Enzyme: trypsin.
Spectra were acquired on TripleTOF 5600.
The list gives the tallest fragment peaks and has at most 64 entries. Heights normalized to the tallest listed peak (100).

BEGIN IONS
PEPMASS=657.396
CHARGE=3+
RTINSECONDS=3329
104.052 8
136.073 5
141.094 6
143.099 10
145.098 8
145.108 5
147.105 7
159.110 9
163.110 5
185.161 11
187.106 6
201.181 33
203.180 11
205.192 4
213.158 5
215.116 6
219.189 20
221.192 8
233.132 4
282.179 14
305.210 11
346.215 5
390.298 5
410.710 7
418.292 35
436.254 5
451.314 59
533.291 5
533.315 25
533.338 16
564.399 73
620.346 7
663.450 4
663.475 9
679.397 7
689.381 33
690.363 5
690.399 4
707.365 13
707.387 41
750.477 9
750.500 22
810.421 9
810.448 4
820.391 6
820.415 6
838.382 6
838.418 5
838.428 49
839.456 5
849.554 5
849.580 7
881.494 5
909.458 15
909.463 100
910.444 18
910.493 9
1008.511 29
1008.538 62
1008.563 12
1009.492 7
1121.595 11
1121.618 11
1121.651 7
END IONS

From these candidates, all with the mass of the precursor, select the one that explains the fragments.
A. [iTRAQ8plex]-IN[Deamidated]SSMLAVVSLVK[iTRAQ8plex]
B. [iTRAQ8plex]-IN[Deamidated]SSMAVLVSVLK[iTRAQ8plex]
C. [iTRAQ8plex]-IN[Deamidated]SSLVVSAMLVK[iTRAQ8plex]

Option B, [iTRAQ8plex]-IN[Deamidated]SSMAVLVSVLK[iTRAQ8plex]. Per candidate, the matched b and y ions number 10 for A, 13 for B and 6 for C.

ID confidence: 99%
Explained peaks: Imm-M 104.05; internal-VS 187.11; internal-VL 213.16; cleaved tag 305.21; a1 390.30; b1 418.29; y1 451.31; b2 533.32; y2 564.40; b3 620.35; y3 663.48; b4-H2O 689.38; b4-NH3 690.36; b4 707.39; y4 750.50; b5-H2O 820.42; b5 838.43; y5 849.58; b6 909.46; b7 1008.54; b8 1121.62